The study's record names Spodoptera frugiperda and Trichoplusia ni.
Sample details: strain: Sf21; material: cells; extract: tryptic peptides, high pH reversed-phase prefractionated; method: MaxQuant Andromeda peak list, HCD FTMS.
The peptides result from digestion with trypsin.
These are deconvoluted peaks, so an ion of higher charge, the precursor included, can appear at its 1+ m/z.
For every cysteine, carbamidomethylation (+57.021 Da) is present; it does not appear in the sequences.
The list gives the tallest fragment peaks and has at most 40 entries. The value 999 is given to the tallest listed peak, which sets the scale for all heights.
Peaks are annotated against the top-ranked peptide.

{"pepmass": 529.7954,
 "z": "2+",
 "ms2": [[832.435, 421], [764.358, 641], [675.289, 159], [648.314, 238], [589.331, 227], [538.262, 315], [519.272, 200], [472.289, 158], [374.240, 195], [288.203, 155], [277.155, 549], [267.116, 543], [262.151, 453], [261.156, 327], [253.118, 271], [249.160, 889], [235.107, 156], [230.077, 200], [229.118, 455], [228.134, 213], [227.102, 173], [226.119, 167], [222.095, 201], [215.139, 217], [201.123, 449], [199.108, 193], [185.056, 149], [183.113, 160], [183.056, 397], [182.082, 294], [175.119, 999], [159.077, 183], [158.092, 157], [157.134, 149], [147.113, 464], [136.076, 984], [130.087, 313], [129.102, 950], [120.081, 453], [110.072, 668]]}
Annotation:
y1 +R 175.119
y2 +L 288.203
y5 +VSD 589.331
b2 +NI 228.134
y1-NH3 158.092
Possible identities:
#1 NIELVSDLR (80%)
#2 DNTQLLLNK (10%)
Another sequence also explains some of the peaks.
Measured neutral mass: 1057.576 Da